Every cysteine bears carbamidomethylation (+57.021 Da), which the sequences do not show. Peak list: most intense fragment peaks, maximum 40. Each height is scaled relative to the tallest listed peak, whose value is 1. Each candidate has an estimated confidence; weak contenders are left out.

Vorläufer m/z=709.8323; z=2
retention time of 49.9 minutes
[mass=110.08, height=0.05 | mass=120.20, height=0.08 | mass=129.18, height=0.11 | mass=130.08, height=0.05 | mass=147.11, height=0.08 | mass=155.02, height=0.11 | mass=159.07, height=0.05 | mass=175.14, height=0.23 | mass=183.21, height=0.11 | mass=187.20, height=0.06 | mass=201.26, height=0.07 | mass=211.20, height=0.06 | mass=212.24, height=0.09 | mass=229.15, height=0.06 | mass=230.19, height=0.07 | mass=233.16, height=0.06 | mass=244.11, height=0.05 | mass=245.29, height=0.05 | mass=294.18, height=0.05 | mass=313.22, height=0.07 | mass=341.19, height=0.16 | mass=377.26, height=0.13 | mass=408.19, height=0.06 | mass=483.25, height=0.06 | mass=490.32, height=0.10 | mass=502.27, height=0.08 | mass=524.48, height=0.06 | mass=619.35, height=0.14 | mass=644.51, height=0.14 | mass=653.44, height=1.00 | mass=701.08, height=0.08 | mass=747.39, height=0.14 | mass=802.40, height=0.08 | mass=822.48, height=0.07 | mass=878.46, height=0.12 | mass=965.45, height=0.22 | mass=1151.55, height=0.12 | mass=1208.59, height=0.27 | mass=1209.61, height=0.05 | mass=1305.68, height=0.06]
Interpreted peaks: 175.14 [y1] | 183.21 [a2] | 211.20 [b2] | 377.26 [y3] | 483.25 [y8++] | 490.32 [y4] | 619.35 [y5] | 644.51 [y12-H2O++] | 653.44 [y12++] | 701.08 [prec-H2O++] | 747.39 [y6] | 878.46 [y7] | 965.45 [y8] | 1151.55 [y10] | 1208.59 [y11] | 1209.61 [y11 isotope] | 1305.68 [y12]
Proposed peptide: IPGGESMQELSDR
Probability: 99%
Not ruled out: none found
Elemental formula: C57H95N17O23S; Calculated mass: 1417.6507 Da; Error: -0.5 ppm; Intensity explained: 64%; Backbone bonds with an ion: 10 of 12; Precursor neutral mass: 1417.650 Da

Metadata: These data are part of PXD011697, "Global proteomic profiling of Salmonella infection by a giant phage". Conditions of this sample: organism: Salmonella enterica serovar Typhimurium; material: cells; medium: M9CA medium with glucose. The digestion used trypsin. For these measurements the instrument was Orbitrap Fusion Lumos. Fragment masses are of low resolution, good to about 0.5 m/z.